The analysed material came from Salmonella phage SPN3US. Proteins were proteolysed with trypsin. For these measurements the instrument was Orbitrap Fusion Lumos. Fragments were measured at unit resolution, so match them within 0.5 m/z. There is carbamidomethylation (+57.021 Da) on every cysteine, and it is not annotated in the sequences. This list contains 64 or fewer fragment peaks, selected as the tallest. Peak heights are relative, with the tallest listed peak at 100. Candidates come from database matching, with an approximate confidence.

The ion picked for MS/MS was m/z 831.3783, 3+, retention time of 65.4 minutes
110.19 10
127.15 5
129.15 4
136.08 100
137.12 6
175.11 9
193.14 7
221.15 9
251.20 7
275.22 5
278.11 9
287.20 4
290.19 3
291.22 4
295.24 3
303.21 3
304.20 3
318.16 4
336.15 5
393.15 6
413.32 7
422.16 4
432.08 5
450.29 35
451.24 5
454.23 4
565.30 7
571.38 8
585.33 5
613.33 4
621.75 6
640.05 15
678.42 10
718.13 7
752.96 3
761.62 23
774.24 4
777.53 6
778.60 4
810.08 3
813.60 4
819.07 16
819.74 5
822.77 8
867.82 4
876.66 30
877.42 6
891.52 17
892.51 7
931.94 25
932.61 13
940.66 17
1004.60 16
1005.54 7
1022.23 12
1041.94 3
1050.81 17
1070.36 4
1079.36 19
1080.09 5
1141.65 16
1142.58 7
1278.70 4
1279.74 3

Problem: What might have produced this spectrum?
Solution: GDYGGYQDDSGVHHLNVLDFQR
Est. probability: 99%

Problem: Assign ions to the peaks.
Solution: 175.11 = y1; 303.21 = y2; 450.29 = y3; 565.30 = y4; 678.42 = y5; 777.53 = y6; 891.52 = y7; 1004.60 = y8; 1141.65 = y9; 571.38 = y9++; 1278.70 = y10; 640.05 = y10++; 718.13 = y12++; 761.62 = y13++; 819.07 = y14++; 876.66 = y15++; 940.66 = y16++; 1050.81 = y18++; 1079.36 = y19++; 336.15 = b3; 393.15 = b4; 613.33 = b6; 318.16 = b3-H2O; 422.16 = a5; 931.94 = y16-NH3++ or y16-H2O++; 1022.23 = y17++ or b19++; 110.19 = imm. H; 136.08 = imm. Y; 451.24 = y3 13C; 778.60 = y6 13C; 892.51 = y7 13C; 1005.54 = y8 13C; 1142.58 = y9 13C; 1279.74 = y10 13C

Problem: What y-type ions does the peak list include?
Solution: y1, y2, y3, y4, y5, y6, y7, y8, y9, y10, y12, y13, y14, y15, y16, y18 and y19.